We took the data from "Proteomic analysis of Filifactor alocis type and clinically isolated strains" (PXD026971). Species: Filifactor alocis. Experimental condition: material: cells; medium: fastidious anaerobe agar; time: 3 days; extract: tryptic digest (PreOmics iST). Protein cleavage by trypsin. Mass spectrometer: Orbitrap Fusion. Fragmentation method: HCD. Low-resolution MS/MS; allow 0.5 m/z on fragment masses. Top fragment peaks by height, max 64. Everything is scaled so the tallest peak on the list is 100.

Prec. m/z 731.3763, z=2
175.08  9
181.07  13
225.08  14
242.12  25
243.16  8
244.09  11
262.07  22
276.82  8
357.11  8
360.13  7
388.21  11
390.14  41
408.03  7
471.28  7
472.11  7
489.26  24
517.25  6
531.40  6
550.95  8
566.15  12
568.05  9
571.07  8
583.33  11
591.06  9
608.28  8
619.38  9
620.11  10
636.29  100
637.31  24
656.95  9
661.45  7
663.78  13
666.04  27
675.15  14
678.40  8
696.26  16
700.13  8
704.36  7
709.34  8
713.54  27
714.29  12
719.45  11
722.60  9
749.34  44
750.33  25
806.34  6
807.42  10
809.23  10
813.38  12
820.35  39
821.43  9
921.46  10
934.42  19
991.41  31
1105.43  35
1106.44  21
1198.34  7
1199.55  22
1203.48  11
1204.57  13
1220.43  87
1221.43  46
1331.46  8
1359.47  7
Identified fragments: {"175.08": "y1", "225.08": "b2-NH3", "242.12": "b2", "244.09": "y2-H2O", "262.07": "y2", "357.11": "b3", "390.14": "y3", "472.11": "y4-NH3", "489.26": "y4", "636.29": "y5", "637.31": "y5 M+1", "696.26": "b7-NH3", "722.60": "precursor-H2O++", "749.34": "y6", "750.33": "y6 M+1", "809.23": "b8-NH3", "820.35": "y7", "821.43": "y7 M+1", "934.42": "y8", "991.41": "y9", "1105.43": "y10", "1106.44": "y10 M+1", "1203.48": "y11-NH3", "1220.43": "y11", "1221.43": "y11 M+1", "1331.46": "y12-NH3"}
Peptide candidates:
1. LQDNGNAIFVQSR 0.99
Calculated monoisotopic mass: 1460.7372 Da; Explained intensity: 64%; Protein match: CRISPR-associated protein, Csd2 family (HMPREF0389_01168, D6GST1); Neutral mass: 1460.738 Da; Stretches of unproven order: L1-Q2